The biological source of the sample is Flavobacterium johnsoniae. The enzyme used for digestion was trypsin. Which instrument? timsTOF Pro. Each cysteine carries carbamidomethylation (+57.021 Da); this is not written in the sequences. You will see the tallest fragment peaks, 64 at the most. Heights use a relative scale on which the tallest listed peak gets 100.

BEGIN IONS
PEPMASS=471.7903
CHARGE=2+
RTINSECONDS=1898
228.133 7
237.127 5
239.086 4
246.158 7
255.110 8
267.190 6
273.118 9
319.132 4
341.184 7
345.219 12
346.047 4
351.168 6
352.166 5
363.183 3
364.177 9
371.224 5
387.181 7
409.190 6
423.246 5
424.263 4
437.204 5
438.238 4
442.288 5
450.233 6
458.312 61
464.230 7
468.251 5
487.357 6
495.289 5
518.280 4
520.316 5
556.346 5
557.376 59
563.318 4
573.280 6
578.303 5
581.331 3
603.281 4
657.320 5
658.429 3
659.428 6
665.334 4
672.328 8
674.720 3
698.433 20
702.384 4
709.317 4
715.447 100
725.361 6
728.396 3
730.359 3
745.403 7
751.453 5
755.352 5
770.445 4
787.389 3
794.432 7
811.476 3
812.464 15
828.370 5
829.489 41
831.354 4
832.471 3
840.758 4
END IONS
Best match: LNGTVIVAR - 0.99
Elemental formula: C41H75N13O12
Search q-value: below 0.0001
Observed mass: 941.566 Da
Fragment matches:
246.158: y(2)
345.219: y(3)
458.312: y(4)
557.376: y(5)
658.429: y(6)
715.447: y(7)
829.489: y(8)
228.133: b(2)
698.433: y(7)-NH3
811.476: y(8)-H2O
812.464: y(8)-NH3
468.251: b(5)-NH3
581.331: b(6)-NH3
255.110: int. NGT-H2O
273.118: int. NGT